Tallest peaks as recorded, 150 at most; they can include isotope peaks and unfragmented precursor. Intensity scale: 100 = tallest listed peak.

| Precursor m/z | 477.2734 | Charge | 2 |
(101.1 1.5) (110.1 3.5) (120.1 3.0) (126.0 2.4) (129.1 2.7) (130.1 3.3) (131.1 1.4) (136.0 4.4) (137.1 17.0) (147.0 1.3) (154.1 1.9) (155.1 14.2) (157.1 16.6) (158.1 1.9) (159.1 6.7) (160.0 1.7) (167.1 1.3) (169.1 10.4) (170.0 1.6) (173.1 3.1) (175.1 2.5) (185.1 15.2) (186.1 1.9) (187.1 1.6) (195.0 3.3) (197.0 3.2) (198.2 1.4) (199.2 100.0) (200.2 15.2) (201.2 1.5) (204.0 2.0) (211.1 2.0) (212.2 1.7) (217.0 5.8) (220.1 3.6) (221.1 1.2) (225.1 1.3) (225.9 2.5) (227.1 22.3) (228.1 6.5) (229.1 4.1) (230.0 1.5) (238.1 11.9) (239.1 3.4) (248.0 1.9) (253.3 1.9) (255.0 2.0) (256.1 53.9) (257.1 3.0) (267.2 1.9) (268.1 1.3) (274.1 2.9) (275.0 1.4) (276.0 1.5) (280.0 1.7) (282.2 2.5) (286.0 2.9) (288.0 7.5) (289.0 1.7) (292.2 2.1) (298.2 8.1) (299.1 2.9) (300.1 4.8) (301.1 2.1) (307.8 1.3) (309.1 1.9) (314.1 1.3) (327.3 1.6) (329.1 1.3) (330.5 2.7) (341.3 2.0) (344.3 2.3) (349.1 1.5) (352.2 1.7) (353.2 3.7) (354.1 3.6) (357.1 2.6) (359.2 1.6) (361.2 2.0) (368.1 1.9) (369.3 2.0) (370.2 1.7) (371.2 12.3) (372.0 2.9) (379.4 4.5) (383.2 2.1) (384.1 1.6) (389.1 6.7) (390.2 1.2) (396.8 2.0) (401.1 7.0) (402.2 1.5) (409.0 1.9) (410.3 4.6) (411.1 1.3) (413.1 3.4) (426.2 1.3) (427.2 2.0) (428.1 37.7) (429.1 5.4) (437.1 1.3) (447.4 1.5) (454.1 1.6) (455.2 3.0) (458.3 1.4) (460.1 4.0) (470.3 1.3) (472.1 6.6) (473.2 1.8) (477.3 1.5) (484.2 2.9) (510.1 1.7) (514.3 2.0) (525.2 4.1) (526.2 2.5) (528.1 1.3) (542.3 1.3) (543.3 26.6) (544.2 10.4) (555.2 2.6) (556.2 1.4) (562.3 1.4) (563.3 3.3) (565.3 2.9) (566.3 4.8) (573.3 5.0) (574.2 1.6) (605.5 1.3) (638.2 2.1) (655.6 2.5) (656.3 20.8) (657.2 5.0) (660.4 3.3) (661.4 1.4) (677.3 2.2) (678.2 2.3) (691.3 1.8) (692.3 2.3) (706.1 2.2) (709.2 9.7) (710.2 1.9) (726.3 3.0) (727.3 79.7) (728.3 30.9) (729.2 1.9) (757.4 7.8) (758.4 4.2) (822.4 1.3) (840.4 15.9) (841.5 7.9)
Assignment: IIALDGDTK(+8.01) (0.99)
Monoisotopic mass: 952.5321 Da; Mass error: +0.2 ppm; Explained intensity: 58%; Bond coverage: 8 of 8; Species: Homo sapiens; Measured neutral mass: 952.532 Da
Annotated peaks:
m/z 137.1: y1-H2O
m/z 155.1: y1
m/z 199.2: a2
m/z 227.1: b2
m/z 238.1: y2-H2O
m/z 256.1: y2
m/z 298.2: b3
m/z 371.2: y3
m/z 372.0: y3 13C
m/z 410.3: y4-H2O
m/z 411.1: y4-H2O 13C
m/z 428.1: y4
m/z 429.1: y4 13C
m/z 525.2: y5-H2O
m/z 543.3: y5
m/z 544.2: y5 13C
m/z 565.3: b6-H2O
m/z 638.2: y6-H2O
m/z 656.3: y6
m/z 657.2: y6 13C
m/z 709.2: y7-H2O
m/z 710.2: y7-H2O 13C
m/z 727.3: y7
m/z 728.3: y7 13C
m/z 840.4: y8
m/z 841.5: y8 13C

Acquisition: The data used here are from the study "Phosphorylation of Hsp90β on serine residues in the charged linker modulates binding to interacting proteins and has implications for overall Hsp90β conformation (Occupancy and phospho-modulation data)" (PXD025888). The biological source of the sample is Homo sapiens. The mass spectrometer was Orbitrap Fusion. Fragment tolerance: 0.5 m/z.